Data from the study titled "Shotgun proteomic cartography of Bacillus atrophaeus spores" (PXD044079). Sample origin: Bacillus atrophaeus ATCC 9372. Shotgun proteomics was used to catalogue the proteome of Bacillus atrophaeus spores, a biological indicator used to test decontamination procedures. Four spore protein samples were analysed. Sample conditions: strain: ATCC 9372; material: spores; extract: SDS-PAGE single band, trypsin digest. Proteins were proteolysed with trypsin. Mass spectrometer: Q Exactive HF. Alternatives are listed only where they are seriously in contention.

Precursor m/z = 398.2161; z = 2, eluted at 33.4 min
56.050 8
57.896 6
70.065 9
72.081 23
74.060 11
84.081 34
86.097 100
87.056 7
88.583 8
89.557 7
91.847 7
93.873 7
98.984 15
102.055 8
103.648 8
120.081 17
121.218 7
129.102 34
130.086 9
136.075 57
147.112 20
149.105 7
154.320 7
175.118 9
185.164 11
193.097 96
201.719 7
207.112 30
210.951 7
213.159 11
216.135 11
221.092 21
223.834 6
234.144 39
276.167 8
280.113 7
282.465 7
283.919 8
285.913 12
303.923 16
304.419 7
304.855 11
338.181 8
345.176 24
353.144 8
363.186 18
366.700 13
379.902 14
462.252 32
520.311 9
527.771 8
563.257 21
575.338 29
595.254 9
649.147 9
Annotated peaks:
72.081: V immonium
84.081: K-17 immonium
86.097: L/I immonium
102.055: E immonium
129.102: y1-18
130.086: y1-17
136.075: Y immonium
147.112: y1
185.164: int. IV-28
193.097: a2
213.159: int. IV
216.135: y2-18
221.092: b2
234.144: y2
345.176: y3-18
363.186: y3
462.252: y4
575.338: y5
Proposed peptide: GYIVESK (0.99)
Modifications: none | Elemental formula: C36H58N8O12 | Precursor mass error: +0.3 ppm | Explained intensity: 62% | Cleavages seen: 5 of 6 | From protein: Transcriptional regulator CtsR (BATR1942_19025, A0ABN3ZL18) | Species: Bacillus atrophaeus | Precursor neutral mass: 794.418 Da | Order not shown by the fragments: G1-Y2